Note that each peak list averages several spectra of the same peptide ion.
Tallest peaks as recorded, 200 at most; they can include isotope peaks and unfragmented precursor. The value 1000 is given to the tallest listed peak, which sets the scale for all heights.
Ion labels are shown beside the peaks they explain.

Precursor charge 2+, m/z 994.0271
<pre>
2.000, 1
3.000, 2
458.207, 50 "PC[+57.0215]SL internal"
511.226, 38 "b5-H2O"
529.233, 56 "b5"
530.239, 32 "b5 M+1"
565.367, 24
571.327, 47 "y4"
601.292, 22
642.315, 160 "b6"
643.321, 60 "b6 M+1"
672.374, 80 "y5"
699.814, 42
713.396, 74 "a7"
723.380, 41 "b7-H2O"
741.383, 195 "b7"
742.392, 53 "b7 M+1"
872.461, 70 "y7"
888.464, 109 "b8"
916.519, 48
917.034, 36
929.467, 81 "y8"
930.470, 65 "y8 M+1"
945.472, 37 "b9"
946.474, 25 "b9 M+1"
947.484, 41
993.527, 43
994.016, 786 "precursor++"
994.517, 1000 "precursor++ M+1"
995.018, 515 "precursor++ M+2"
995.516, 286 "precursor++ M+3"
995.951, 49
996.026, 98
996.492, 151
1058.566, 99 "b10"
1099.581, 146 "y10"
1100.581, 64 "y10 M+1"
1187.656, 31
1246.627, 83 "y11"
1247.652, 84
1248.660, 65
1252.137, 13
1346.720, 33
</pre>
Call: APC[+57.0215]SLLVFGLGAETPLWR - 99%
Mods: carbamidomethylation on C3
Monoisotopic mass: 1986.0397 Da
Intensity explained: 84%
Bonds covered: 9 of 17
Residues the ladder does not order: A1-L5, A12-E13, P15-R18

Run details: The sample under study is from Zea mays. The fragmentation method was CID.